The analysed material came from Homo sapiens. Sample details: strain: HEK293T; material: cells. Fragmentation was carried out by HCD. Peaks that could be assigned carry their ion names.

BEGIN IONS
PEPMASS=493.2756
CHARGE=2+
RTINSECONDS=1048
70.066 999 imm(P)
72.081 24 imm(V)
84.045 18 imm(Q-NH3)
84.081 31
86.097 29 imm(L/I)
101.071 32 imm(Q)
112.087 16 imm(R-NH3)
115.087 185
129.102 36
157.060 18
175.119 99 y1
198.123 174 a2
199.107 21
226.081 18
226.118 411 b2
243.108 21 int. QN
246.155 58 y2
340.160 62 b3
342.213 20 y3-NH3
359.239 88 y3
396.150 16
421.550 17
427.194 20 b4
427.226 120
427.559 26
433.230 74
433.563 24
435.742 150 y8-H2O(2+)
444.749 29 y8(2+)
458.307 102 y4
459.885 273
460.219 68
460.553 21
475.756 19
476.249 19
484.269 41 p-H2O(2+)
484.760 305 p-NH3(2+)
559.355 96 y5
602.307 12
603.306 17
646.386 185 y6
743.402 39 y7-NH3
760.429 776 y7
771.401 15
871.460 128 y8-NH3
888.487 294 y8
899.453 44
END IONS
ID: PQNSTVLAR 99%
Modified residues: none | Formula: C41H72N14O14 | Theoretical neutral mass: 984.5352 Da | Intensity explained: 80% | Bonds covered: 8 of 8 | Protein: Treacle protein (TCOF1, Q13428) | Location: 834-842 | Species: Homo sapiens | Order not fixed by the main ion series: none